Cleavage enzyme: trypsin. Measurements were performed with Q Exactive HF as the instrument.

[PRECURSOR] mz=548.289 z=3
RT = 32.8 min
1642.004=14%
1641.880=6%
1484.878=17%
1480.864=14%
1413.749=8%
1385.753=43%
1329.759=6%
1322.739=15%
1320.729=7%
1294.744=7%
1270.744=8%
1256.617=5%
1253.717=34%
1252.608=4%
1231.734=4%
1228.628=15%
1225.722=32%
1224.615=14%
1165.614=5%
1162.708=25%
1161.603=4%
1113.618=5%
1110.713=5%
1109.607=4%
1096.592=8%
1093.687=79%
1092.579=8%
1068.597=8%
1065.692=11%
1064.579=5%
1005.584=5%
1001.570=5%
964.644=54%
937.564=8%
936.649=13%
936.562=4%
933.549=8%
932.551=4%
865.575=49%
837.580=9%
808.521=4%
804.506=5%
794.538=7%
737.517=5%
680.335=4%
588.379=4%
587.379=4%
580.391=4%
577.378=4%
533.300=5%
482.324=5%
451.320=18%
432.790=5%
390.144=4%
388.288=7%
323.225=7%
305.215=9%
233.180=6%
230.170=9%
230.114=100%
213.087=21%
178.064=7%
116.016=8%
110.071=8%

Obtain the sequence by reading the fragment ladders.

Precursor m/z 548.289 at 3+ works out to 1641.845 Da neutral mass.

b series read N-terminus first; origin at a proton (1.007):
b1 737.517: +736.510 = K(+304.21) with the terminal +304.21
b2 794.538: +57.021 = G
b3 865.575: +71.037 = A
b4 964.644: +99.069 = V
b5 1093.687: +129.043 = E
b6 1253.717: +160.030 = C(+57.02)
b7 1413.749: +160.032 = C(+57.02)
(MH+ - H2O) less the final b ion: 211.09 = tentatively N + P, order unknown

Putting the steps together: [+304.2071]-K[+304.2071]GAVEC[+57.0215]C[+57.0215][gap 211.09]. This is not a full sequence.

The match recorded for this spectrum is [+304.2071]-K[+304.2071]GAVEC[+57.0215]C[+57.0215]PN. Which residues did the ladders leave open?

211.09 = PN (calculated 211.096)
Total: 1641.846 Da calculated, 1641.845 Da from the precursor.

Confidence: very strong
Fragment matches:
- y2+, 230.114
- y3+, 390.144
- b1+, 737.517
- b2+, 794.538
- b3+, 865.575
- b4+, 964.644
- b5+, 1093.687
- b6+, 1253.717
- b7+, 1413.749
- y2-NH3+, 213.087
- a3+, 837.580
- a4+, 936.649
- a5+, 1065.692
- a6+, 1225.722
- a7+, 1385.753
- whole tag, 305.215